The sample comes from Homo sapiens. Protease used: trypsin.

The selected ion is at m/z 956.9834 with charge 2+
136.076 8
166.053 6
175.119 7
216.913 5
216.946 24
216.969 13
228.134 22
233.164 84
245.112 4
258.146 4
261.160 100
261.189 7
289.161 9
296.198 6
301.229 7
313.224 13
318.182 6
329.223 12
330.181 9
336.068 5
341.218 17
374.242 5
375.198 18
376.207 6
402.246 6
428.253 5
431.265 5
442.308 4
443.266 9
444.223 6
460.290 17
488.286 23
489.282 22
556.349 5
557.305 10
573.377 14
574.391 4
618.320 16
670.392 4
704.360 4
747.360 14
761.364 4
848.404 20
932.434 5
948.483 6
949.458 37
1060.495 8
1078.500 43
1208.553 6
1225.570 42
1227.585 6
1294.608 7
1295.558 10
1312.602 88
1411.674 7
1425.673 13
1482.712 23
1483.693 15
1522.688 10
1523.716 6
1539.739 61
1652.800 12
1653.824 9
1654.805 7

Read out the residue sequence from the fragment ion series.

For the precursor at m/z 956.9834 in charge state 2+, the neutral mass is 1911.952 Da.

y series read C-terminus first; origin at water plus a proton (19.018):
y2 289.161: +270.143 = a gap, perhaps N + R
y3 402.246: +113.085 = L/I
y4 489.282: +87.036 = S
y5 618.320: +129.038 = E
y6 747.360: +129.040 = E
y7 848.404: +101.044 = T
y8 949.458: +101.054 = T
y9 1078.500: +129.042 = E
y10 1225.570: +147.070 = F
y11 1312.602: +87.032 = S
y12 1425.673: +113.071 = L/I
y13 1482.712: +57.039 = G
y14 1539.739: +57.027 = G
Difference between MH+ and the last y ion: 373.22 = an unassigned stretch

b series, read from the N-terminus, starting from a proton (1.007):
b2 261.160: +260.153 = a gap, perhaps F + L/I
b3 374.242: +113.082 = L/I
b4 431.265: +57.023 = G
b5 488.286: +57.021 = G

Combined: [260.153 Da]LGGLSFETTEESL[270.143 Da]. These steps give only the mass of each gap. Each L may be isoleucine.

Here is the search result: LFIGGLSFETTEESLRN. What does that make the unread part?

260.153 Da is LF, whose residues add up to 260.152.
270.143 Da is RN, whose residues add up to 270.144.
Whole peptide: calculated 1911.958 Da, measured 1911.952.

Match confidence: 0.99
What each peak is:
228.134	int IGG
233.164	a(2)
258.146	int GLS
261.160	b(2)
289.161	y(2)
318.182	int FIG
341.218	int IGGL
374.242	b(3)
402.246	y(3)
431.265	b(4)
460.290	a(5)
488.286	b(5)
489.282	y(4)
618.320	y(5)
670.392	b(7)-H2O
747.360	y(6)
761.364	y(14)-H2O++
848.404	y(7)
932.434	y(8)-NH3
949.458	y(8)
1060.495	y(9)-H2O
1078.500	y(9)
1208.553	y(10)-NH3
1225.570	y(10)
1312.602	y(11)
1425.673	y(12)
1482.712	y(13)
1522.688	y(14)-NH3
1539.739	y(14)
1652.800	y(15)